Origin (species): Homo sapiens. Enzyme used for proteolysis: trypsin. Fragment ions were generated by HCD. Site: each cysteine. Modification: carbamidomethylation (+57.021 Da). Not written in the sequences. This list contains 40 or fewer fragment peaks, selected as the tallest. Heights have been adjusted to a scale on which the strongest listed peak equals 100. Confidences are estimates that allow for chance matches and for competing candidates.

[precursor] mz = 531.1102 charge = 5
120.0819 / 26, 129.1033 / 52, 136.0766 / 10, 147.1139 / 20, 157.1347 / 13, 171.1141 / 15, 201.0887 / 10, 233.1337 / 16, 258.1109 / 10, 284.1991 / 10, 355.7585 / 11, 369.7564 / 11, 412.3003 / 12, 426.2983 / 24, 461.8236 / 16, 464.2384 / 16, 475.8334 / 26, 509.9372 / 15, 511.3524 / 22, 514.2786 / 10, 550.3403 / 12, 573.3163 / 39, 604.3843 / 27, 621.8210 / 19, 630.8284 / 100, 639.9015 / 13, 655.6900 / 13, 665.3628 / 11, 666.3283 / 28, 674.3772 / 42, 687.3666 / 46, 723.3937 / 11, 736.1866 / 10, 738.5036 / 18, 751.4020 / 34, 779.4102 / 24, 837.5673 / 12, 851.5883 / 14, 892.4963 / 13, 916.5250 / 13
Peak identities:
  147.1139 y1
  464.2384 y4
  674.3772 y6
  916.5250 y8
  573.3163 y10^2
  630.8284 y11^2
  687.3666 y12^2
  751.4020 y14^2
  738.5036 b6
  369.7564 b6^2
  851.5883 b7
  426.2983 b7^2
  475.8334 b8^2
  511.3524 b9^2
  604.3843 b11^2
  639.9015 b12^2
  129.1033 y1-18
  514.2786 y9-17^2
  621.8210 y11-18^2
  171.1141 VA internal
  201.0887 AE internal
  258.1109 AEG internal
  284.1991 IVA internal
ID: KRLNIIIVAEGAIDTQNKPITSEK
Estimated probability: 99%
Modifications: none; Monoisotopic mass: 2650.5018 Da; Mass error: +4.8 ppm; Protein match: ATP-dependent 6-phosphofructokinase, platelet type (PFKP, Q01813); Measured neutral mass: 2650.515 Da; Order not fixed by the main ion series: K1-I6, T15-Q16, N17-K18, P19-I20, T21-E23